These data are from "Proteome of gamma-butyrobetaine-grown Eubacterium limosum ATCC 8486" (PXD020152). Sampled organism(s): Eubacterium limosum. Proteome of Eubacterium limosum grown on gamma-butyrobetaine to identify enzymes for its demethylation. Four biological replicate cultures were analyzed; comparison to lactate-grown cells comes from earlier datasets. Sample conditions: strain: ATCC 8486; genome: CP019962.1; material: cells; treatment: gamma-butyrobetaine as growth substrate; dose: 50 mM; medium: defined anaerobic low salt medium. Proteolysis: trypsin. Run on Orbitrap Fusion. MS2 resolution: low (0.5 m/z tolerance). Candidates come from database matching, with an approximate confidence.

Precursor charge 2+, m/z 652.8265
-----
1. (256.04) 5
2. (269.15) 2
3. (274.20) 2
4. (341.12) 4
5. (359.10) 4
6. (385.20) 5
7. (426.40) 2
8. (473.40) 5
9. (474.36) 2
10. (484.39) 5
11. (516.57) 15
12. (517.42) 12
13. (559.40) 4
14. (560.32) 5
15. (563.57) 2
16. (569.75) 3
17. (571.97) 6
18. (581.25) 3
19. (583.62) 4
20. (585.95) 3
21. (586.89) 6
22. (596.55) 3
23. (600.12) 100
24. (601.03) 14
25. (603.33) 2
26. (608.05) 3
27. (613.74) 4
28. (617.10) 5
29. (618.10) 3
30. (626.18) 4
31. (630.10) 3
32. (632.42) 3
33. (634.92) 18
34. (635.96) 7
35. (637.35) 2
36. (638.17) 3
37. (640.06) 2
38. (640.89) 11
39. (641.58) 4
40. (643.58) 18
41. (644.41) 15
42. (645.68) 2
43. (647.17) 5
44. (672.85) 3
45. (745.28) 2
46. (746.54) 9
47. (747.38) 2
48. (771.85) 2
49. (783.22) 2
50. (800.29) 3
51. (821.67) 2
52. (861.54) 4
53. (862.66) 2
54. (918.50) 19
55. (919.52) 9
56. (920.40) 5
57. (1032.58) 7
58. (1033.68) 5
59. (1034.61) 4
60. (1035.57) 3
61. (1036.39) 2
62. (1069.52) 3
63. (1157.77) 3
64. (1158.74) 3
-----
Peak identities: y3 385.20 | y4 484.39 | y6 746.54 | y7 861.54 | y8 918.50 | y9^2 516.57 | b3 274.20 | b6 559.40 | b3-H2O 256.04 | b5-H2O 426.40 | y6 13C 747.38 | y7 13C 862.66 | y8 13C 919.52
Top candidate: GSEIGDYVVTHK
Confidence in the match: 0.99
Mods: none
Mass error: -1.8 ppm
Bonds covered: 6 of 11
Precursor neutral mass: 1303.638 Da
Residues whose order the peaks leave open: G1-E3, Y7-V8, T10-K12